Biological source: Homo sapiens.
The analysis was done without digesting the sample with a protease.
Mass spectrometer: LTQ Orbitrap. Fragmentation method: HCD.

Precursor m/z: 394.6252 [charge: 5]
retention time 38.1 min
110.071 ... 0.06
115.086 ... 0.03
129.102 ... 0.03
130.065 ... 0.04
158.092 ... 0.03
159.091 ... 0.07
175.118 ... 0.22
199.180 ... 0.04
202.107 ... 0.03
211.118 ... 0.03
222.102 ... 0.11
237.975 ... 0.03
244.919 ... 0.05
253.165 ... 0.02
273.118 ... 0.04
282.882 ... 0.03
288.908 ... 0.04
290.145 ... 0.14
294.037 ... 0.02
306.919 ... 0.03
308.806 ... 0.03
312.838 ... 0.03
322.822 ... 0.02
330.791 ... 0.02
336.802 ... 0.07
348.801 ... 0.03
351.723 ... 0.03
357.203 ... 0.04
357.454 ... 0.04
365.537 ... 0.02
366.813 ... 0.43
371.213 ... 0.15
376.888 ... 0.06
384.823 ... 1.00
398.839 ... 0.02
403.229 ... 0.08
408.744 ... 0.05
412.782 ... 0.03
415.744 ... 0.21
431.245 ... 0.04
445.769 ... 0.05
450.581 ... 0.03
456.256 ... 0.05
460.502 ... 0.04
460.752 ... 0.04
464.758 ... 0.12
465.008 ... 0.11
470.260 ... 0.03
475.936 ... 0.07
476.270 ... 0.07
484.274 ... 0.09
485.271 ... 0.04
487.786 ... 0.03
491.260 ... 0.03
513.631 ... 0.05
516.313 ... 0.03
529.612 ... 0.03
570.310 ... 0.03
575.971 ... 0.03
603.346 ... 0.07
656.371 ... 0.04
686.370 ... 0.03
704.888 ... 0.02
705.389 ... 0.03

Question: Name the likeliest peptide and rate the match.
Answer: LLRYRNWHARSLLDR, near certain

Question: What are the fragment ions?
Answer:
- 110.07: immonium H
- 158.09: y1-NH3
- 159.09: immonium W
- 175.12: y1
- 199.18: a2
- 273.12: y2-NH3
- 290.15: y2
- 351.72: b5++
- 403.23: y3
- 408.74: b6++
- 415.74: y7++
- 456.26: b10+++
- 476.27: int(RYR)
- 484.27: y8++
- 485.27: b11+++
- 516.31: y4
- 529.61: y12+++
- 570.31: b8++
- 603.35: y5

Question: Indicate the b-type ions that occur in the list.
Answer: b5, b6, b8, b10 and b11.

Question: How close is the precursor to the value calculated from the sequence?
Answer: Calculation gives m/z 394.6256, hence an error of -1.1 ppm.

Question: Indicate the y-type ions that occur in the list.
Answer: y1, y2, y3, y4, y5, y7, y8 and y12.

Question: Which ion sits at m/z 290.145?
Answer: m/z: 290.145 | Ion: y2 | Description: the last 2 residues (DR), charge 1+